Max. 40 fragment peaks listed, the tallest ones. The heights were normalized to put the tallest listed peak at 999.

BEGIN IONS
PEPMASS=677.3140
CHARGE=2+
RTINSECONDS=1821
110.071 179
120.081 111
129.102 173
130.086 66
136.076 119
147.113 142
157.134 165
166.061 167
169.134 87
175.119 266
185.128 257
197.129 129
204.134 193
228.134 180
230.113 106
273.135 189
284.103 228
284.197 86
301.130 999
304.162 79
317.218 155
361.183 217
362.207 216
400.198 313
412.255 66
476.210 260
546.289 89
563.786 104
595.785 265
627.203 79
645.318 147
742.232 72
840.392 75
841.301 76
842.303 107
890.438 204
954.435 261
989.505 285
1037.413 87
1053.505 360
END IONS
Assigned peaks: 147.113 [y1 +K] | 204.134 [y2 +G] | 317.218 [y3 +L] | 546.289 [y6 +GGD] | 840.392 [y8 +FM(ox)] | 954.435 [y9 +N] | 1053.505 [y10 +V] | 595.785 [y11²⁺ +H] | 301.130 [b2 +YH] | 400.198 [b3 +V] | 1037.413 [b9] | 129.102 [y1-H2O] | 130.086 [y1-NH3] | 890.438 [y9-CH4SO] | 989.505 [y10-CH4SO] | 563.786 [y11-CH4SO²⁺] | 273.135 [a2] | 645.318 [precursor-CH4SO²⁺] | 110.071 [imm(H)] | 120.081 [imm(F)] | 136.076 [imm(Y)]
Proposed peptide: YHVNFM(ox)GGDLGK
Assignment confidence: 99%
Formula: C60H88N16O18S
Monoisotopic mass: 1352.6183 Da
Error: -3.6 ppm
Intensity explained: 61%
Stretches of unproven order: F5-M6, G7-D9

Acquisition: The proteins had been digested by trypsin. Mass spectrometer Orbitrap Exploris 480, fragmentation HCD.